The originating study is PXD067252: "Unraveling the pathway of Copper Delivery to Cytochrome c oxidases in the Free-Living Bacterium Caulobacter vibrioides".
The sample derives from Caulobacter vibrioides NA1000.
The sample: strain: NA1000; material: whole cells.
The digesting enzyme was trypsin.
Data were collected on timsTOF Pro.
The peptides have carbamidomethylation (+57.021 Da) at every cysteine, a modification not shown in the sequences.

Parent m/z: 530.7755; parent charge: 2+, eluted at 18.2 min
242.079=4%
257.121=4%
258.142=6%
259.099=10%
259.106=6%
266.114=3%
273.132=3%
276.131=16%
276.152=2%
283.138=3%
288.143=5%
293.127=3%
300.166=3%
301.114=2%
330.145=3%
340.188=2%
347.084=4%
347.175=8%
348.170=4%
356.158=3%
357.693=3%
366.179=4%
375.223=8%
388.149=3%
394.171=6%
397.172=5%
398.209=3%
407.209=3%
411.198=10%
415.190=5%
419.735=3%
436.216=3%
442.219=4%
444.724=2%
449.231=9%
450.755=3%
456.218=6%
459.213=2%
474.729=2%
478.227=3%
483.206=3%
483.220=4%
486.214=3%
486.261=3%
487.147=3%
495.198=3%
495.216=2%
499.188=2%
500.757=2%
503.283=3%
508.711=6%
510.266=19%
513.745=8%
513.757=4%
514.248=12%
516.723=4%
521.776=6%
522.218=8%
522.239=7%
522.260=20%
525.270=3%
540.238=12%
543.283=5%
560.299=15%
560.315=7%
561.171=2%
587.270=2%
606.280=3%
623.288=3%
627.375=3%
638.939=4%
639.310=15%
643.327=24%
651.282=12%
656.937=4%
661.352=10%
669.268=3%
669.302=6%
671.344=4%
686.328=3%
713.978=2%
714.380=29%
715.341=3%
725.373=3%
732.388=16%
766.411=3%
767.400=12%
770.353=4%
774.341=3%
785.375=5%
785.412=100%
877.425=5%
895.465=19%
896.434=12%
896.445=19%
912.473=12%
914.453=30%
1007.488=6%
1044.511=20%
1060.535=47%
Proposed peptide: FQAAT[Dehydrated]GQVEK (0.40)
Peak annotations: 276.152 y2, 375.223 y3, 503.283 y4, 560.299 y5, 714.380 y7, 357.693 y7^2+, 785.412 y8, 276.131 b2, 347.175 b3, 686.328 b7, 914.453 b9, 258.142 y2-18, 486.261 y4-17, 543.283 y5-17, 767.400 y8-18, 895.465 y9-18, 896.445 y9-17, 259.106 b2-17, 330.145 b3-17, 669.302 b7-17, 896.434 b9-18, 521.776 prec-18^2+, 522.260 prec-17^2+, 283.138 internal-AAT[Dehydrated]G